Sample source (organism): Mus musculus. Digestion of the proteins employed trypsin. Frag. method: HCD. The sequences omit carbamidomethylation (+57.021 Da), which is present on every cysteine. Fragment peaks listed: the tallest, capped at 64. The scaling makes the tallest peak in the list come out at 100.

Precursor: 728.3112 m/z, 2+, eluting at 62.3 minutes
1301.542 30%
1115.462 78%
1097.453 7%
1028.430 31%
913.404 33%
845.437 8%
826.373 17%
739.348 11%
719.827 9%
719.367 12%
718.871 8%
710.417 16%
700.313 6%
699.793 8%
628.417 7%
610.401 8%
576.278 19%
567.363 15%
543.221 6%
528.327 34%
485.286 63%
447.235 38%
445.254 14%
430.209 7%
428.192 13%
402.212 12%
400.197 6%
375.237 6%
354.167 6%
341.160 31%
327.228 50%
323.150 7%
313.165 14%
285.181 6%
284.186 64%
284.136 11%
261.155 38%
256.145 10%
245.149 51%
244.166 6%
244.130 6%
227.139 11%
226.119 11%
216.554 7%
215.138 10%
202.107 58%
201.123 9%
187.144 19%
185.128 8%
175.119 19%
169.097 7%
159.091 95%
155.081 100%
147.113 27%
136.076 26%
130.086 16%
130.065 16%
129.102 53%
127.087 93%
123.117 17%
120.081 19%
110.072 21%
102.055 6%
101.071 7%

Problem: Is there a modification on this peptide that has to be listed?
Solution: No, nothing to report.

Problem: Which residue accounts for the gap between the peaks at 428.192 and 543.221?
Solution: Peak-to-peak difference 115.029; matches aspartate (D), residue mass 115.027.

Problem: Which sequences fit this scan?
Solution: GPWSDSSYEWNK (near certain, 99%)

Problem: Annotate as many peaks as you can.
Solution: 155.081 -> b2, 159.091 -> immonium W, 127.087 -> a2, 1115.462 -> y9, 129.102 -> y1-H2O, 261.155 -> y2, 447.235 -> y3, 913.404 -> y7, 341.160 -> b3, 1028.430 -> y8, 1301.542 -> y10, 147.113 -> y1, 136.076 -> immonium Y, 576.278 -> y4, 826.373 -> y6, 130.086 -> y1-NH3, 313.165 -> a3, 428.192 -> b4, 1097.453 -> y9-H2O, 323.150 -> b3-H2O, 430.209 -> y3-NH3, 244.130 -> y2-NH3, 400.197 -> a4, 102.055 -> immonium E, 543.221 -> b5

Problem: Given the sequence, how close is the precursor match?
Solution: theoretical_mz=728.3124; error=-1.7 ppm.